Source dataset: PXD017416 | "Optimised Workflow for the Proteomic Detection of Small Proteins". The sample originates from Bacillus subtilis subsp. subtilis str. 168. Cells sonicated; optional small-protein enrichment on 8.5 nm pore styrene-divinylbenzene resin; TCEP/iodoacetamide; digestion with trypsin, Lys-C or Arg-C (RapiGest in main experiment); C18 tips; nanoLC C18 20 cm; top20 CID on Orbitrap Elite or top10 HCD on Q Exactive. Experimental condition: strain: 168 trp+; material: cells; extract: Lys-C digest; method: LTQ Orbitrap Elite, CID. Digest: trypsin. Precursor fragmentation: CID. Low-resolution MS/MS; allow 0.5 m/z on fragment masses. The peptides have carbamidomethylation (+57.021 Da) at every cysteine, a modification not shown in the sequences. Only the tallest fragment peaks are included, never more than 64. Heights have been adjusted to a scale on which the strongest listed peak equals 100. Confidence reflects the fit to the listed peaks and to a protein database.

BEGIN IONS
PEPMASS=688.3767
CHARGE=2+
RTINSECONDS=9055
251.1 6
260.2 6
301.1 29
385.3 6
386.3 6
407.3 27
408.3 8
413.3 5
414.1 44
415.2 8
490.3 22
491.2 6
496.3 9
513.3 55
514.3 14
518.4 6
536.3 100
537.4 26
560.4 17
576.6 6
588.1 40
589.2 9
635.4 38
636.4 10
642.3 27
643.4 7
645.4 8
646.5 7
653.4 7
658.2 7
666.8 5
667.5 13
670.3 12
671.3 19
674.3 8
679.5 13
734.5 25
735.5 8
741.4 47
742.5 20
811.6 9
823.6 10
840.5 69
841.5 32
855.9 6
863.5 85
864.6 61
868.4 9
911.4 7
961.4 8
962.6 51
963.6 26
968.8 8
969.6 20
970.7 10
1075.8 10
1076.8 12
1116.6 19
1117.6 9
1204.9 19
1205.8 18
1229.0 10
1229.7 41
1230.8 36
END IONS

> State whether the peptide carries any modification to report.
Yes. Modification(s): carbamylation on the N-terminus.

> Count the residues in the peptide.
11 residues in total.

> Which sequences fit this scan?
#1 [+43.0058]-QELVEVVEFLK (fairly high)

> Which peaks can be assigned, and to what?
260.2 (y2), 407.3 (y3), 536.3 (y4), 635.4 (y5), 734.5 (y6), 863.5 (y7), 962.6 (y8), 1075.8 (y9), 1204.9 (y10), 301.1 (b2), 414.1 (b3), 513.3 (b4), 642.3 (b5), 741.4 (b6), 840.5 (b7), 969.6 (b8), 1116.6 (b9), 1229.7 (b10), 518.4 (y4-18), 496.3 (b4-17), 679.5 (p-18^2+), 408.3 (y3 M+1), 415.2 (b3 M+1), 514.3 (b4 M+1), 537.4 (y4 M+1), 636.4 (y5 M+1), 643.4 (b5 M+1), 735.5 (y6 M+1), 742.5 (b6 M+1), 841.5 (b7 M+1), 864.6 (y7 M+1), 963.6 (y8 M+1), 970.7 (b8 M+1), 1117.6 (b9 M+1), 1230.8 (b10 M+1)